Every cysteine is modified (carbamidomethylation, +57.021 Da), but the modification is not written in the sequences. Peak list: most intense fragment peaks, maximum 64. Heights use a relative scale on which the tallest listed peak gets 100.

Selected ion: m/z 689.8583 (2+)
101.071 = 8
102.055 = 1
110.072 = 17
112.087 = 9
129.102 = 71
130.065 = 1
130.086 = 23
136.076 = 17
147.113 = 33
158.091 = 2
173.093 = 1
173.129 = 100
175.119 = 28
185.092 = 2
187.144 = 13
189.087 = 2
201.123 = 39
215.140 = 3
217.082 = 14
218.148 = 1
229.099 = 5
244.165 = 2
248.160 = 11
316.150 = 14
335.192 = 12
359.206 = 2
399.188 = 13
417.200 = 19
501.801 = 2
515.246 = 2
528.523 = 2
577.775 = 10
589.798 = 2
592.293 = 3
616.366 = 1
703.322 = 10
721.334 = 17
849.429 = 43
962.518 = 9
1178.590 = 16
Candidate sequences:
- SLDTIKEQESTK, 99%
Modifications: none
Elemental formula: C57H99N15O24
Monoisotopic mass: 1377.6987 Da
Cleavages seen: 9 of 11
Stretches of unproven order: S1-L2, Q8-E9
Peaks accounted for: y1 (147.113) | y2 (248.160) | y3 (335.192) | y5 (592.293) | y6 (721.334) | y7 (849.429) | y8 (962.518) | y10 (1178.590) | y10(2+) (589.798) | b2 (201.123) | b3 (316.150) | b4 (417.200) | y1-H2O (129.102) | y1-NH3 (130.086) | y6-H2O (703.322) | b4-H2O (399.188) | a2 (173.129) | int. TI-CO (187.144) | int. ST (189.087) | int. TI (215.140) | int. DT (217.082) | int. KEQE (515.246) | Imm-Q (101.071) | Imm-E (102.055)

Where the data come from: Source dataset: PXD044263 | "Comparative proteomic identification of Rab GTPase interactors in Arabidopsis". Organism(s): Arabidopsis thaliana. Sample details: strain: Col-0; material: roots; treatment: naphthyl acetic acid; dose: 5 µM; time: 3 days after treatment (17 days growth); medium: 0.3x Murashige and Skoog, 1% sucrose, liquid; extract: anti-GFP co-immunoprecipitation of crosslinked microsomes. Peptides were produced with trypsin as the protease. MS used: Q Exactive.